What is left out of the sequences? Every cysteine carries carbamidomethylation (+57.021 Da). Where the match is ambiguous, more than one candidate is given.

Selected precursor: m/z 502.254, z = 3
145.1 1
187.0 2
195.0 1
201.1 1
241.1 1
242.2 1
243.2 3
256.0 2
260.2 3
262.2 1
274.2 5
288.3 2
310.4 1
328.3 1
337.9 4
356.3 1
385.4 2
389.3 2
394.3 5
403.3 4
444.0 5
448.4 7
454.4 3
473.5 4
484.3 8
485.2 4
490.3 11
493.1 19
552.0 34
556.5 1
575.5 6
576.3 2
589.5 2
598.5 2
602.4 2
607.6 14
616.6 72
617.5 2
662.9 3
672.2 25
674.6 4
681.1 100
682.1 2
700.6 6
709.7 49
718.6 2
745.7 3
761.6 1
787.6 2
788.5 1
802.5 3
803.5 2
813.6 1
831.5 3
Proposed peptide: SGEESEVLVADKNK (prob. 99%)
Formula: C62H105N17O26
Bonds covered: 10 of 13
Protein match: Uncharacterized protein (NWMN_0364, A0A0H3K685)
Residues: 92-105
Residues the ladder does not order: A10-D11, K12-K14
Marked peaks: 389.3 = y3, 575.5 = y5, 288.3 = y5++, 674.6 = y6, 337.9 = y6++, 787.6 = y7, 394.3 = y7++, 444.0 = y8++, 552.0 = y10++, 616.6 = y11++, 681.1 = y12++, 709.7 = y13++, 274.2 = b3, 403.3 = b4, 490.3 = b5, 831.5 = b8, 243.2 = y2-H2O, 607.6 = y11-H2O++, 672.2 = y12-H2O++, 576.3 = y5 isotope

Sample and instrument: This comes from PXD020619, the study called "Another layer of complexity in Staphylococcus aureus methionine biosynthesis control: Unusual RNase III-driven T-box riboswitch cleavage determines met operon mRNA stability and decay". The sample material stems from Staphylococcus aureus subsp. aureus str. Newman. Recorded for this sample: strain: Newman; material: cells; medium: chemically defined medium without methionine; treatment: methionine addition after methionine deprivation; dose: 10 mM methionine. Digestion protease: trypsin. Fragment m/z values are accurate only to about 0.5.